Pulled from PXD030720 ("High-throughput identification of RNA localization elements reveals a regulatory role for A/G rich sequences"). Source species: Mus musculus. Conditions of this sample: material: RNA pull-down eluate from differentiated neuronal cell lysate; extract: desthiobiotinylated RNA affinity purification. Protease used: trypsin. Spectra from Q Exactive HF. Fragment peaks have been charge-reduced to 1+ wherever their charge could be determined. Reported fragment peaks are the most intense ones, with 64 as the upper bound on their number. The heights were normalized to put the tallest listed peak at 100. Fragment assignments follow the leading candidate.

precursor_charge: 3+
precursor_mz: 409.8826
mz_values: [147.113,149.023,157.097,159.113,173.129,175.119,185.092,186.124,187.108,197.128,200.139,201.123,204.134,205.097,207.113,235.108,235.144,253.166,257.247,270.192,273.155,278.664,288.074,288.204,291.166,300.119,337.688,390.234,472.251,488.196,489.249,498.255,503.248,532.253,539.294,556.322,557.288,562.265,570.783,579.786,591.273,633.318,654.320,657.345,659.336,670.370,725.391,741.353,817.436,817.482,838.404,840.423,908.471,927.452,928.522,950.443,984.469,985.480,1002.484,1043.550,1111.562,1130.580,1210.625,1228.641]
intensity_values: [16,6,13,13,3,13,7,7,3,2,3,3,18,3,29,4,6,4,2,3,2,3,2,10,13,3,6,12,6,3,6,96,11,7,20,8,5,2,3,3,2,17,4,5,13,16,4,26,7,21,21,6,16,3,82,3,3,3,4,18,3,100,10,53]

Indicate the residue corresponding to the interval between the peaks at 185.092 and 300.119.
The spacing comes out at 115.027. That corresponds to aspartate (D), residue mass 115.027.

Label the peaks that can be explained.
147.113 -> y1, 157.097 -> a2, 185.092 -> b2, 186.124 -> y2-H2O, 187.108 -> y2-NH3, 204.134 -> y2, 270.192 -> int(LR), 273.155 -> y3-H2O, 291.166 -> y3, 300.119 -> b3, 390.234 -> y4, 472.251 -> int(SDLR), 659.336 -> y7, 838.404 -> b8, 928.522 -> y9, 1043.550 -> y10, 1130.580 -> y11

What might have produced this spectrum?
1. PSDLRPGDVSGK (prob. 0.99)